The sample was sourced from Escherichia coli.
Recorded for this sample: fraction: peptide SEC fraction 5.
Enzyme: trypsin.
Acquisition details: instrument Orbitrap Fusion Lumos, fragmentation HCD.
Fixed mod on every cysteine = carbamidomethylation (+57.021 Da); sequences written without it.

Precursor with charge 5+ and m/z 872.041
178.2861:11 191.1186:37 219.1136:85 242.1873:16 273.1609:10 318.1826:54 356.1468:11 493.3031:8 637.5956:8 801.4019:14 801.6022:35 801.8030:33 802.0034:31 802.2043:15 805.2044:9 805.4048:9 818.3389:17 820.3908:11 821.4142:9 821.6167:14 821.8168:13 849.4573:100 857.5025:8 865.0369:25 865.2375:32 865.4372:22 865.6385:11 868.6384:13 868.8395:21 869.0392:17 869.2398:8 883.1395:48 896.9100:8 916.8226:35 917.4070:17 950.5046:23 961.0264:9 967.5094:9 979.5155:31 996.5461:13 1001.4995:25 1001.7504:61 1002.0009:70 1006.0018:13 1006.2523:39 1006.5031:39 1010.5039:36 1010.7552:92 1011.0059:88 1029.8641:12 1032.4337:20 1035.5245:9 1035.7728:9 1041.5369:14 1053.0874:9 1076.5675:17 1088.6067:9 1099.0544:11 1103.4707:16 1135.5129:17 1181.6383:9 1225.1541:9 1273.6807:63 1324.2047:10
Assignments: y7 (857.50), y8^2 (493.30), y16^2 (961.03), y17^2 (996.55), y18^2 (1053.09), y19^2 (1088.61), y21^2 (1181.64), y22^2 (1225.15), y23^2 (1273.68), y23^3 (849.46), y24^2 (1324.20), y24^3 (883.14), y25^3 (916.82), y26^3 (950.50), y27^3 (979.52), y29^3 (1041.54), b2 (219.11), b3 (318.18), b7 (820.39), b9 (1135.51), a2 (191.12), precursor-NH3^5 (868.64), int(PEE) (356.15), int(PEEFWE) (818.34), precursor-NH3^5+i (868.84), precursor-NH3^5+2i (869.04), precursor-NH3^5+3i (869.24)
Putative IDs:
1. AFVPEEFWEVDASTTTPSGEALALQVTHQNDKPFRPVNK (0.90)
Modifications: none; Chemical formula: C196H295N51O62; Monoisotopic mass: 4355.1499 Da; Share of listed intensity explained: 43%; Bonds covered: 18 of 38; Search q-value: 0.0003; Observed mass: 4355.169 Da; Order not fixed by the main ion series: A1-F2, P4-F7, W8-E9, D11-A12, G19-E20, L24-D31, P33-K39